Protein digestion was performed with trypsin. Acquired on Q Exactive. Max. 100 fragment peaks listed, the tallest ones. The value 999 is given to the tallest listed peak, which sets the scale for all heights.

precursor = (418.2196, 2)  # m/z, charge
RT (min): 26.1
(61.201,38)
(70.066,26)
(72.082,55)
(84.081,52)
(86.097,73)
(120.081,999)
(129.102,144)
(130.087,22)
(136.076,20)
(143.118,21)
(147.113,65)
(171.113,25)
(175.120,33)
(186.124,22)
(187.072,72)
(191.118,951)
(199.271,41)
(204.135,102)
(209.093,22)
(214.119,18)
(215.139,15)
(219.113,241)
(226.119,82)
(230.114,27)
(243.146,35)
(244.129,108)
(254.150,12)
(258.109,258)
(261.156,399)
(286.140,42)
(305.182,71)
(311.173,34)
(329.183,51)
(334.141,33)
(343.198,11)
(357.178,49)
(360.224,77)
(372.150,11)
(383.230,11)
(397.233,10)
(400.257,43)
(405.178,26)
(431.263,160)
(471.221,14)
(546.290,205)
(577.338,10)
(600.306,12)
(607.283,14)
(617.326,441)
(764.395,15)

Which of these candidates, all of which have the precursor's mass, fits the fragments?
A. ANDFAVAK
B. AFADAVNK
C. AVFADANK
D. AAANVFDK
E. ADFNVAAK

B - AFADAVNK. Count of matched b and y ions: 2 for A, 9 for B, 4 for C, 3 for D and 4 for E.

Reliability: 0.99
Assigned peaks:
  120.081 imm. F
  191.118 a2
  617.326 y6
  261.156 y2
  258.109 int ADA
  219.113 b2
  546.290 y5
  431.263 y4
  129.102 y1-H2O
  244.129 y2-NH3
  360.224 y3
  187.072 int AD
  147.113 y1
  72.082 imm. V
  84.081 imm. K-NH3
  357.178 int ADAV
  286.140 int DAV
  243.146 y2-H2O
  334.141 int FAD
  405.178 b4
  171.113 int AV
  186.124 int VN-CO
  130.087 y1-NH3
  143.118 int AV-CO
  214.119 int VN
  764.395 y7
  343.198 y3-NH3